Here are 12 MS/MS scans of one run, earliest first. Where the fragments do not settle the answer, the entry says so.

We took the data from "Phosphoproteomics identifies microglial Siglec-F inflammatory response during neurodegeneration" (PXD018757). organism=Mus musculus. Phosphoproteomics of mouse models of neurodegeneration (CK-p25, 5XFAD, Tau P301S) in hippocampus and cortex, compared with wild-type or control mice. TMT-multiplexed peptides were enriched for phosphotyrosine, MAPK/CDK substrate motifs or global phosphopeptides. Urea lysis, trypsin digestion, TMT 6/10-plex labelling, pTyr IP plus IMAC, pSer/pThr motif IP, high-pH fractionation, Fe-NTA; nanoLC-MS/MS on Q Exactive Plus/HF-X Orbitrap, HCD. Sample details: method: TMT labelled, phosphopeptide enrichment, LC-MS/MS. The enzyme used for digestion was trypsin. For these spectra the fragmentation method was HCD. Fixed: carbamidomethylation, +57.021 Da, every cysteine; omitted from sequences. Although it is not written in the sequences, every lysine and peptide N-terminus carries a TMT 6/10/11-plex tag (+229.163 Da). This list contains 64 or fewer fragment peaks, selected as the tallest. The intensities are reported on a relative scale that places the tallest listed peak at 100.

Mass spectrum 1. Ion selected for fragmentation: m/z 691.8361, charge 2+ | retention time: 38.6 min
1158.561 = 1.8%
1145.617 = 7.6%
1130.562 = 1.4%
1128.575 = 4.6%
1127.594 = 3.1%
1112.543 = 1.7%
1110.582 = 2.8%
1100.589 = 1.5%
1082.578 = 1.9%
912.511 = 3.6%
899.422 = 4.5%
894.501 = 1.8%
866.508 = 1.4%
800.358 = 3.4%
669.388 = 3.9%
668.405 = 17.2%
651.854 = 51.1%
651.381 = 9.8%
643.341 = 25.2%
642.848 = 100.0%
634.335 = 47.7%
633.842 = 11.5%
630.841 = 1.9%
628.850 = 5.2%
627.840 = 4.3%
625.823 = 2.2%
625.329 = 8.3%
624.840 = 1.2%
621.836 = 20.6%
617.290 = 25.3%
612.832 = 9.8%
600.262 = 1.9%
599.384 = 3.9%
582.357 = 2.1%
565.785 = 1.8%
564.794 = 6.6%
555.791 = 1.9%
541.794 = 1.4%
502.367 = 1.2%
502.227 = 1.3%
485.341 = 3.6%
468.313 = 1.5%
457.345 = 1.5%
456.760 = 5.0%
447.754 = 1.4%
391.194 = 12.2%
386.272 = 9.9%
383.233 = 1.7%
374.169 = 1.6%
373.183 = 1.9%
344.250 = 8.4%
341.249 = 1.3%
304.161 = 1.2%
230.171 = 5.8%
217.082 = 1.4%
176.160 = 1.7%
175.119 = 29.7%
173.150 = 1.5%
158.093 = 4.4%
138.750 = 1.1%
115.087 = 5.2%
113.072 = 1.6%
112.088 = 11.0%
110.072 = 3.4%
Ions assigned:
| m/z | ion |
|---|---|
| 175.119 | y1 |
| 304.161 | y2 |
| 391.194 | y3 |
| 617.290 | y5 |
| 386.272 | b1 |
| 485.341 | b2 |
| 599.384 | b3 |
| 158.093 | y1-NH3 |
| 373.183 | y3-H2O |
| 374.169 | y3-NH3 |
| 502.227 | y4-H2O |
| 600.262 | y5-NH3 |
| 800.358 | y7-H3PO4 |
| 899.422 | y8-H3PO4 |
| 468.313 | b2-NH3 |
| 582.357 | b3-NH3 |
| 668.405 | b4-H3PO4 |
| 383.233 | b5-H3PO4^2 |
| 894.501 | b6-H3PO4 |
| 447.754 | b6-H3PO4^2 |
| 1110.582 | b8-H3PO4 |
| 555.791 | b8-H3PO4^2 |
| 457.345 | a2 |
| 642.848 | prec-H3PO4^2 |
| 217.082 | internal ES |
| 112.088 | imm(R-NH3) |
| 230.171 | tag ion |
Top candidate: RVNS(+79.97)PESER (99%)
Mods: phosphorylation on S4; Chemical formula: C50[13C]4H93N17[15N]O22P; Cleavages seen: 7 of 8; Taxon: Mus musculus

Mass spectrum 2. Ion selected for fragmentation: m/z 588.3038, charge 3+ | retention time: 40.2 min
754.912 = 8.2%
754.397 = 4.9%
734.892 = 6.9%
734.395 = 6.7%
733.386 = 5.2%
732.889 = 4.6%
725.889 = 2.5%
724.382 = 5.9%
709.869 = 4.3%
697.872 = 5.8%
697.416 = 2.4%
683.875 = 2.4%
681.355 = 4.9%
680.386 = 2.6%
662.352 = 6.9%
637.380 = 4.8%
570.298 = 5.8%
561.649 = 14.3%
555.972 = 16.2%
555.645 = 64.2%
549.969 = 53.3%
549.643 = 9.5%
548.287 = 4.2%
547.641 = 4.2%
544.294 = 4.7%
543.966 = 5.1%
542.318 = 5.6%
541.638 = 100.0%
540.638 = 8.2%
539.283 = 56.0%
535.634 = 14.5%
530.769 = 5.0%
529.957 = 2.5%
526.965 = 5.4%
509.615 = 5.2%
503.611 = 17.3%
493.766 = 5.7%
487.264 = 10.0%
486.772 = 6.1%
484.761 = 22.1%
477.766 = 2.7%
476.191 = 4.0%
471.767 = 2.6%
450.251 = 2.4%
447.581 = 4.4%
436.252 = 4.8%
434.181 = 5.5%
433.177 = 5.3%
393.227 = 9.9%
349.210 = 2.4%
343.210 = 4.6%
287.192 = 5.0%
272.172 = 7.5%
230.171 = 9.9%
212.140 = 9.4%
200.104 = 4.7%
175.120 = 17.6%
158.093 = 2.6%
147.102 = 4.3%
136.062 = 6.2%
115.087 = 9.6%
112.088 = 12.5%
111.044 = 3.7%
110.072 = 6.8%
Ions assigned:
| m/z | ion |
|---|---|
| 175.120 | y1 |
| 272.172 | y2 |
| 343.210 | y3 |
| 697.416 | y6 |
| 349.210 | y6^2 |
| 287.192 | b1 |
| 542.318 | b4 |
| 393.227 | b6^2 |
| 450.251 | b8^2 |
| 158.093 | y1-NH3 |
| 680.386 | y6-NH3 |
| 484.761 | b9-H3PO4^2 |
| 555.645 | prec-H3PO4^3 |
| 112.088 | imm(R-NH3) |
| 230.171 | tag ion |
Top candidate: GPGTSRGGS(+79.97)PTRAPR (98%)
Mods: phosphorylation on S9; Chemical formula: C66[13C]4H121N25[15N]O25P; Cleavages seen: 8 of 14; Taxon: Mus musculus

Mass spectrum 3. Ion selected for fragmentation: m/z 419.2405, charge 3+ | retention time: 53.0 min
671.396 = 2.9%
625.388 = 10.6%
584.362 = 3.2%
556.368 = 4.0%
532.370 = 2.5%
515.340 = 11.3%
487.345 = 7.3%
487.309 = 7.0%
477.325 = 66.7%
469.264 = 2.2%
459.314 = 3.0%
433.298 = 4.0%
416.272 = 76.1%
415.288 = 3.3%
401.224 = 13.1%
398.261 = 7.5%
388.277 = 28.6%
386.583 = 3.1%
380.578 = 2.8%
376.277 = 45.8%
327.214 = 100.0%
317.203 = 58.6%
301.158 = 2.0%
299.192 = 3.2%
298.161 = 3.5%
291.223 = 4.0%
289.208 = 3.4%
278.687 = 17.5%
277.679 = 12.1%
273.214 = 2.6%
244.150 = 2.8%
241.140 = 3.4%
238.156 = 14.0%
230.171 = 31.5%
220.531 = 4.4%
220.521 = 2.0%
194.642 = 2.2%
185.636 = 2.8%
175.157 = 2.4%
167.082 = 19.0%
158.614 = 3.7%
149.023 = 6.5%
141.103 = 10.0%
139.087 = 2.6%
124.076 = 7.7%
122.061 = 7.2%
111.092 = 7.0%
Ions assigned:
| m/z | ion |
|---|---|
| 376.277 | y1 |
| 477.325 | y2 |
| 317.203 | b1 |
| 416.272 | b2 |
| 515.340 | b3 |
| 459.314 | y2-H2O |
| 556.368 | y3-H2O |
| 278.687 | y3-H2O^2 |
| 398.261 | b2-H2O |
| 584.362 | b4-H3PO4 |
| 289.208 | a1 |
| 388.277 | a2 |
| 487.345 | a3 |
| 386.583 | prec-H3PO4^3 |
| 230.171 | tag ion |
Top candidate: SVVS(+79.97)PTK (95%)
Mods: phosphorylation on S4; Chemical formula: C47[13C]8H97N10[15N]2O18P; Cleavages seen: 5 of 6; Taxon: Mus musculus

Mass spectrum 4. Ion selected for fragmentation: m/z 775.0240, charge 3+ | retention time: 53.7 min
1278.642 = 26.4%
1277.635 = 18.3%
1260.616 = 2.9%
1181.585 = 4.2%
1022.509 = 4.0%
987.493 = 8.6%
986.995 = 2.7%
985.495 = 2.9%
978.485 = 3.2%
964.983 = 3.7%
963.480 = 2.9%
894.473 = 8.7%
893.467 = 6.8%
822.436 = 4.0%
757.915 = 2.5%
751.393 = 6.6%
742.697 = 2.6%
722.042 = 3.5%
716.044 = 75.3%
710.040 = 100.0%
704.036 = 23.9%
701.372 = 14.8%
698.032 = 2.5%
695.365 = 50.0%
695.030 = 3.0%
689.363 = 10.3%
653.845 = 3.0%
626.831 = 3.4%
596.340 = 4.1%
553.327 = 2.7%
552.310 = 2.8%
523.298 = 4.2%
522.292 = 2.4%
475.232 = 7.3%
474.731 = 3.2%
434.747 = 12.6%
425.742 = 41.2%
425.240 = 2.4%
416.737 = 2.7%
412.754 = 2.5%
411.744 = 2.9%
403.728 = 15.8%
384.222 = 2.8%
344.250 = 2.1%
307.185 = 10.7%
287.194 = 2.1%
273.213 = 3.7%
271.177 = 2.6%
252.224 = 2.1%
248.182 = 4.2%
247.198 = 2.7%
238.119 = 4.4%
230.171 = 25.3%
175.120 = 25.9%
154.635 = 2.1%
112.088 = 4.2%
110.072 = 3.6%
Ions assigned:
| m/z | ion |
|---|---|
| 175.120 | y1 |
| 751.393 | y7 |
| 822.436 | y8 |
| 893.467 | y9 |
| 1022.509 | y10 |
| 1277.635 | y13 |
| 287.194 | b1 |
| 271.177 | y2-NH3 |
| 1260.616 | y13-NH3 |
| 307.185 | b4-H3PO4^2 |
| 384.222 | b6-H3PO4^2 |
| 474.731 | b7-H3PO4^2 |
| 112.088 | imm(R-NH3) |
| 230.171 | tag ion |
| 1278.642 | y13 isotope |
Top candidate: GTS(+79.97)RPGT(+79.97)PSAEAASTSSTLR (50%) / GT(+79.97)SRPGT(+79.97)PSAEAASTSSTLR (40%)
Localization is not certain.
Taxon: Mus musculus

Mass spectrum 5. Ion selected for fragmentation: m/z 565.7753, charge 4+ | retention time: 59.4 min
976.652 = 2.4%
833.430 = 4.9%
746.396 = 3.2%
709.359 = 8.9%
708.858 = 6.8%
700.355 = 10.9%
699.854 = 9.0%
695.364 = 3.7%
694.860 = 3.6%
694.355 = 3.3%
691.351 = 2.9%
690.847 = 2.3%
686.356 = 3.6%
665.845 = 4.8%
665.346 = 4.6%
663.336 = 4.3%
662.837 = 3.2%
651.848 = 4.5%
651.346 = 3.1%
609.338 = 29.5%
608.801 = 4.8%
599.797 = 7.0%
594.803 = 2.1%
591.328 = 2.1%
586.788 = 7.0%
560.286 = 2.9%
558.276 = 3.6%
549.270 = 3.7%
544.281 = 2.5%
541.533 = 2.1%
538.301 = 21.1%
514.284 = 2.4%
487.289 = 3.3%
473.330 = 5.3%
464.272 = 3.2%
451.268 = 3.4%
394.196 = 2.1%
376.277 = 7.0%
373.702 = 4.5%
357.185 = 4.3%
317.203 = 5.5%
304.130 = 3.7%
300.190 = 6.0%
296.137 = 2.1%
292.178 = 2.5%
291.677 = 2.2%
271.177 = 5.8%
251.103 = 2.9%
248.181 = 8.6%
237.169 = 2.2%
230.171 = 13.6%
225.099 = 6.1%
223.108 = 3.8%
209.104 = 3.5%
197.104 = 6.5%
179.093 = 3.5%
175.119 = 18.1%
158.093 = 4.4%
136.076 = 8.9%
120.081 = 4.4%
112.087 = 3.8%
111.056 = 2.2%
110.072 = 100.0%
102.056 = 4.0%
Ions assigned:
| m/z | ion |
|---|---|
| 175.119 | y1 |
| 451.268 | y3 |
| 538.301 | y4 |
| 609.338 | y5 |
| 746.396 | y6 |
| 373.702 | y6^2 |
| 833.430 | y7 |
| 317.203 | b1 |
| 464.272 | b2 |
| 158.093 | y1-NH3 |
| 271.177 | y2-NH3 |
| 591.328 | y5-H2O |
| 558.276 | b8-H3PO4^2 |
| 608.801 | b9-H3PO4^2 |
| 665.346 | b10-H3PO4^2 |
| 708.858 | b11-H3PO4^2 |
| 197.104 | internal SH-CO |
| 209.104 | internal HA |
| 223.108 | internal SY-CO |
| 225.099 | internal SH |
| 251.103 | internal SY |
| 296.137 | internal SHA |
| 110.072 | imm(H) |
| 112.087 | imm(R-NH3) |
| 120.081 | imm(F) |
| 136.076 | imm(Y) |
| 230.171 | tag ion |
| 665.845 | b10-H3PO4^2 isotope |
| 709.359 | b11-H3PO4^2 isotope |
Top candidate: SFSSDRS(+79.97)HTLSHASYLR (45%) / SFSS(+79.97)DRSHTLSHASYLR (25%) / SFS(+79.97)SDRSHTLSHASYLR (25%) / SFSSDRSHT(+79.97)LSHASYLR (5%)
Localization is not certain.
Taxon: Mus musculus

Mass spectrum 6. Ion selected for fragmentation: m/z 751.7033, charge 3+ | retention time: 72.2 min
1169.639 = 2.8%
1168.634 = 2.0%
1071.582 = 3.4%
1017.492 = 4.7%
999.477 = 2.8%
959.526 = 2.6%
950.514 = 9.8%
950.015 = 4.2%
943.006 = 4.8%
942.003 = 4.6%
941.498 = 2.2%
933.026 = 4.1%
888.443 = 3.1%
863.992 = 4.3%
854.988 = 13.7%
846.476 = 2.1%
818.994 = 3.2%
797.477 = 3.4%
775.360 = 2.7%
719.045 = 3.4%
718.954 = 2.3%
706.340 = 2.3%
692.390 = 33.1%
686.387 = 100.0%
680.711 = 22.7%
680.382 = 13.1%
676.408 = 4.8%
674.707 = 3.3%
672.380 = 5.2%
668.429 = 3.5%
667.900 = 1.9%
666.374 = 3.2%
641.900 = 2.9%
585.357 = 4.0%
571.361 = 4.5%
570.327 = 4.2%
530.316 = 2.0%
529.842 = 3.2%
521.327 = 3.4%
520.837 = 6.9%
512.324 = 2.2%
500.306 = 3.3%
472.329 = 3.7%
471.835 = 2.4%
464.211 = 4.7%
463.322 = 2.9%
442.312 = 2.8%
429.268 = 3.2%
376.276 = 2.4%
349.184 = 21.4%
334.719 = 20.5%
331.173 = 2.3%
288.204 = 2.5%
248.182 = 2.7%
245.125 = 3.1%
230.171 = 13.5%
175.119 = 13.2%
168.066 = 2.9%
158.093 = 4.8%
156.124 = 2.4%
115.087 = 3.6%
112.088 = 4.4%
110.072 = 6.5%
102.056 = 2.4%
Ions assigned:
| m/z | ion |
|---|---|
| 175.119 | y1 |
| 349.184 | y3 |
| 464.211 | y4 |
| 706.340 | y6 |
| 158.093 | y1-NH3 |
| 245.125 | y2-NH3 |
| 331.173 | y3-H2O |
| 775.360 | y7-H3PO4 |
| 888.443 | y8-H3PO4 |
| 1017.492 | y9-H3PO4 |
| 463.322 | b4-H3PO4^2 |
| 520.837 | b5-H3PO4^2 |
| 585.357 | b6-H3PO4^2 |
| 641.900 | b7-H3PO4^2 |
| 846.476 | b10-H3PO4^2 |
| 719.045 | prec-H3PO4^3 |
| 102.056 | imm(E) |
| 112.088 | imm(R-NH3) |
| 230.171 | tag ion |
Top candidate: KIS(+79.97)RDELS(+79.97)LEDSSR (99%)
Mods: phosphorylation on S3 and phosphorylation on S8; Chemical formula: C82[13C]8H157N23[15N]2O37P2; Cleavages seen: 4 of 13; Taxon: Mus musculus

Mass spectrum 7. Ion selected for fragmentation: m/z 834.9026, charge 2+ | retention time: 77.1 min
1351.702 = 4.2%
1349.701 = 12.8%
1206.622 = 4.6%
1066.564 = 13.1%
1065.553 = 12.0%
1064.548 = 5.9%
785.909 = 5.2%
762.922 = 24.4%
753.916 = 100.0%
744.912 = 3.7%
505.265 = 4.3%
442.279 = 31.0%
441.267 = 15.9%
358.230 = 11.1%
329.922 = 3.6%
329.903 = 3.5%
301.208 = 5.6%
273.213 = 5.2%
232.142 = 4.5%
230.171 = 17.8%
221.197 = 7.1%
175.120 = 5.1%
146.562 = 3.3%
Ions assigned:
| m/z | ion |
|---|---|
| 175.120 | y1 |
| 232.142 | y2 |
| 442.279 | y4 |
| 301.208 | b1 |
| 358.230 | b2 |
| 505.265 | b3 |
| 1066.564 | y12-H3PO4 |
| 441.267 | b3-CH4SO |
| 273.213 | a1 |
| 230.171 | tag ion |
Top candidate: AGM(+15.99)PGSSGLGS(+79.97)PLGR (65%) / AGM(+15.99)PGS(+79.97)SGLGSPLGR (10%) / AGM(+15.99)PGSS(+79.97)GLGSPLGR (10%)
Localization is not certain.
Taxon: Mus musculus

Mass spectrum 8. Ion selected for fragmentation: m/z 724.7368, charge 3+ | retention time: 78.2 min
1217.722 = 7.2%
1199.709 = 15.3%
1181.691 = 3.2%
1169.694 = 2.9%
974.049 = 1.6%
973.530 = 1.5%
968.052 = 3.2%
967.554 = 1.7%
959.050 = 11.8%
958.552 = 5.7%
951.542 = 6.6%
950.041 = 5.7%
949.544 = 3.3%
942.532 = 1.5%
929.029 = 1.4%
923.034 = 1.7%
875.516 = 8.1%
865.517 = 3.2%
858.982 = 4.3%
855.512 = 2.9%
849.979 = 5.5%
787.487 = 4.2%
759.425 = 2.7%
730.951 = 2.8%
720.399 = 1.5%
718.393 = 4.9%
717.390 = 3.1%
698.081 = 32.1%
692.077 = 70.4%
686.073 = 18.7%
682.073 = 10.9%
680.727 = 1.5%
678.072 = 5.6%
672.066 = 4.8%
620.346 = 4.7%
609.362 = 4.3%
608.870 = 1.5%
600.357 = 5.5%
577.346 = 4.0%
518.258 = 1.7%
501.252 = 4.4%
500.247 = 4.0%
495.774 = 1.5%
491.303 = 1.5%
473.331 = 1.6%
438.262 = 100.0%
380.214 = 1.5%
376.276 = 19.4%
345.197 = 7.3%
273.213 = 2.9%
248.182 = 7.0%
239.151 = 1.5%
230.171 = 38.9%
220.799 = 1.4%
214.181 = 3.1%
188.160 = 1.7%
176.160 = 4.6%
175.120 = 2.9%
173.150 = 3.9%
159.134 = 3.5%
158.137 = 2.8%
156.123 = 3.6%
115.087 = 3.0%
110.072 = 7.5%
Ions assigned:
| m/z | ion |
|---|---|
| 376.276 | y1 |
| 491.303 | y2 |
| 620.346 | y3 |
| 875.516 | y5 |
| 438.262 | y5^2 |
| 495.774 | y6^2 |
| 730.951 | y8^2 |
| 787.487 | y9^2 |
| 345.197 | b1 |
| 759.425 | y4-NH3 |
| 380.214 | y4-NH3^2 |
| 865.517 | y11-H3PO4^2 |
| 501.252 | b3-H3PO4 |
| 1199.709 | b7-H3PO4 |
| 600.357 | b7-H3PO4^2 |
| 849.979 | b11-H3PO4^2 |
| 692.077 | prec-H3PO4^3 |
| 500.247 | internal DVRE |
| 230.171 | tag ion |
Top candidate: DSS(+79.97)LKLDVREDK (55%) / DS(+79.97)SLKLDVREDK (40%)
Localization is not certain.
Taxon: Mus musculus

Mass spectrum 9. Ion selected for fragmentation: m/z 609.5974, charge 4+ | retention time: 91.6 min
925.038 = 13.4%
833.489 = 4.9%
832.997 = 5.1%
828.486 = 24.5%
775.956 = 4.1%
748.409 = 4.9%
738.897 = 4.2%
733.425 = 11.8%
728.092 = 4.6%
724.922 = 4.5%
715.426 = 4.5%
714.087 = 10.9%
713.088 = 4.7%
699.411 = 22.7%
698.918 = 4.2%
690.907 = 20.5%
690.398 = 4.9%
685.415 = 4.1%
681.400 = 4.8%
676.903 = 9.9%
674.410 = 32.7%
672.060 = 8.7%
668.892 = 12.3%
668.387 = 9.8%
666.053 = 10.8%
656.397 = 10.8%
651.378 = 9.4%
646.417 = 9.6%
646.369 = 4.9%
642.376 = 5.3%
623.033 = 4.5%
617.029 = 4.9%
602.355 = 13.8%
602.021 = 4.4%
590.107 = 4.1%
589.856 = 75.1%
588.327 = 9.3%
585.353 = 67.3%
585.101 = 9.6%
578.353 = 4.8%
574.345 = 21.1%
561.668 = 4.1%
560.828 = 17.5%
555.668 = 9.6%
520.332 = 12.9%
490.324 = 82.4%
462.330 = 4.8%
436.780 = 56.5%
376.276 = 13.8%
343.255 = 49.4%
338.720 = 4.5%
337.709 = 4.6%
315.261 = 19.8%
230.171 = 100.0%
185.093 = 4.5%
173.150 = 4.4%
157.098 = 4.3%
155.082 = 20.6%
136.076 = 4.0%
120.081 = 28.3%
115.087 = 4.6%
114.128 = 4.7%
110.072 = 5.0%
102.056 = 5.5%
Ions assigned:
| m/z | ion |
|---|---|
| 376.276 | y1 |
| 520.332 | y3 |
| 338.720 | y4^2 |
| 436.780 | y6^2 |
| 343.255 | b1 |
| 490.324 | b2 |
| 674.410 | b4 |
| 828.486 | b6 |
| 738.897 | b11^2 |
| 698.918 | y11-H3PO4^2 |
| 656.397 | b4-H2O |
| 733.425 | b12-H3PO4^2 |
| 315.261 | a1 |
| 462.330 | a2 |
| 646.417 | a4 |
| 585.101 | prec-H3PO4^4 |
| 120.081 | imm(F) |
| 230.171 | tag ion |
Top candidate: LFPSPGLPT(+79.97)RTSPVRGSK (40%) / LFPSPGLPTRT(+79.97)SPVRGSK (35%) / LFPSPGLPTRTS(+79.97)PVRGSK (20%)
Localization is not certain.
Taxon: Mus musculus

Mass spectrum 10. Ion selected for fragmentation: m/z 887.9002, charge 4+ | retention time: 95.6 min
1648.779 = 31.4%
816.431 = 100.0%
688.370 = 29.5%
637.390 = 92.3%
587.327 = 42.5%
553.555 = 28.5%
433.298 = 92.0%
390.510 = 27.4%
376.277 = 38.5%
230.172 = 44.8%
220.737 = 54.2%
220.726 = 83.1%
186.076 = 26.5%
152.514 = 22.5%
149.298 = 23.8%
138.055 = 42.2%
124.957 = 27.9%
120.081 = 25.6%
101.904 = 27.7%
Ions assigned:
| m/z | ion |
|---|---|
| 376.277 | y1 |
| 433.298 | y2 |
| 637.390 | y4 |
| 587.327 | b3 |
| 688.370 | b4 |
| 816.431 | b5 |
| 120.081 | imm(F) |
| 230.172 | tag ion |
Top candidate: DLETQPNNEEENSDS(+79.97)PDTGLDSNTGFGK (30%) / DLETQPNNEEENSDSPDTGLDS(+79.97)NTGFGK (10%) / DLETQPNNEEENS(+79.97)DSPDTGLDSNTGFGK (5%) / DLETQPNNEEENSDSPDTGLDSNT(+79.97)GFGK (5%) / something else (50%)
Localization is not certain.

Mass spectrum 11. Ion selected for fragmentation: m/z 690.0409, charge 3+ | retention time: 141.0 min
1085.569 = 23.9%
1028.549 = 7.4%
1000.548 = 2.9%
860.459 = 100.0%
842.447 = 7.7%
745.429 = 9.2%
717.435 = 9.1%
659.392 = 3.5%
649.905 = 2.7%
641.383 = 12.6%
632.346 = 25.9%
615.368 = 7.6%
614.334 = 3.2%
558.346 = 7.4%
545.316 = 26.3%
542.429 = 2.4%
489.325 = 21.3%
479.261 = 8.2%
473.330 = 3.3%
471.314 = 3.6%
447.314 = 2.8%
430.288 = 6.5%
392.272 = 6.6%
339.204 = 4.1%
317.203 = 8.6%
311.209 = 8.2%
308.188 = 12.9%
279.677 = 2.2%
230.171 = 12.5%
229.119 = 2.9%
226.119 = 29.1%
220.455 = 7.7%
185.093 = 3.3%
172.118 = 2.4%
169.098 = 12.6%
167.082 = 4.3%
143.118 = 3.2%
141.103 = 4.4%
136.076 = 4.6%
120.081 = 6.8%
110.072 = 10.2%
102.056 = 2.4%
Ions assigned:
| m/z | ion |
|---|---|
| 317.203 | b1 |
| 430.288 | b2 |
| 558.346 | b3 |
| 1000.548 | b7-NH3 |
| 120.081 | imm(F) |
| 136.076 | imm(Y) |
| 230.171 | tag ion |
Top candidate: SLQQPSFLVPYMLCR (50%) / something else (50%)

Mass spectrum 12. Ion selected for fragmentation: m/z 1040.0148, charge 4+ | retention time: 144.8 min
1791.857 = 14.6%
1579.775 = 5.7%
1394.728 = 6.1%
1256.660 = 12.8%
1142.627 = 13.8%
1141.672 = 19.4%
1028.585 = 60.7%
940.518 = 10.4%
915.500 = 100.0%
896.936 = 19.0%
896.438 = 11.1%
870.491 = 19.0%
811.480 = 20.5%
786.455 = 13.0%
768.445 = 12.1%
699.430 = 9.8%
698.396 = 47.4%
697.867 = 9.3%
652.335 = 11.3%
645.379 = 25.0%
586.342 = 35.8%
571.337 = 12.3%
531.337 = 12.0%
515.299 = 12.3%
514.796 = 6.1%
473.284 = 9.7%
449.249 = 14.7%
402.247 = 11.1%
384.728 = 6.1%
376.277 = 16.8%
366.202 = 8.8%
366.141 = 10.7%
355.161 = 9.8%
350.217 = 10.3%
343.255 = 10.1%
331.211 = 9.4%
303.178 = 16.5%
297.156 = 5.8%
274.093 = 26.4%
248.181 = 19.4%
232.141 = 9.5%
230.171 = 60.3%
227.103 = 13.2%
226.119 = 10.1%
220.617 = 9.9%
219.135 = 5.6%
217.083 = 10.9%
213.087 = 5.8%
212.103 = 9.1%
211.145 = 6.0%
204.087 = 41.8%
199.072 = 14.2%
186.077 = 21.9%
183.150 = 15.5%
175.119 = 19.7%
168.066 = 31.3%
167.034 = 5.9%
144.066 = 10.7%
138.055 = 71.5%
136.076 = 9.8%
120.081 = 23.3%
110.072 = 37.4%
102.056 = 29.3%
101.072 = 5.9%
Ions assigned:
| m/z | ion |
|---|---|
| 175.119 | y1 |
| 232.141 | y2 |
| 303.178 | y3 |
| 402.247 | y4 |
| 473.284 | y5 |
| 698.396 | y7 |
| 811.480 | y8 |
| 940.518 | y9 |
| 1142.627 | y11 |
| 1256.660 | y12 |
| 1579.775 | y15 |
| 1791.857 | y17 |
| 896.438 | y17^2 |
| 343.255 | b1 |
| 586.342 | b3 |
| 699.430 | b4 |
| 786.455 | b5 |
| 915.500 | b6 |
| 1028.585 | b7 |
| 1141.672 | b8 |
| 768.445 | b5-H2O |
| 183.150 | internal LP-CO |
| 199.072 | internal SE-H2O |
| 211.145 | internal LP |
| 213.087 | internal PD |
| 217.083 | internal SE |
| 226.119 | internal PQ |
| 227.103 | internal EP |
| 297.156 | internal PQA |
| 101.072 | imm(Q) |
| 102.056 | imm(E) |
| 110.072 | imm(H) |
| 230.171 | tag ion |
| 896.936 | y17^2 isotope |
Top candidate: LQDISELLATGVGLS(+79.97)DSEVEPDGEHNTTELPQAVAGR (35%) / LQDISELLATGVGLSDS(+79.97)EVEPDGEHNTTELPQAVAGR (35%) / LQDISELLAT(+79.97)GVGLSDSEVEPDGEHNTTELPQAVAGR (30%)
Localization is not certain.
Taxon: Mus musculus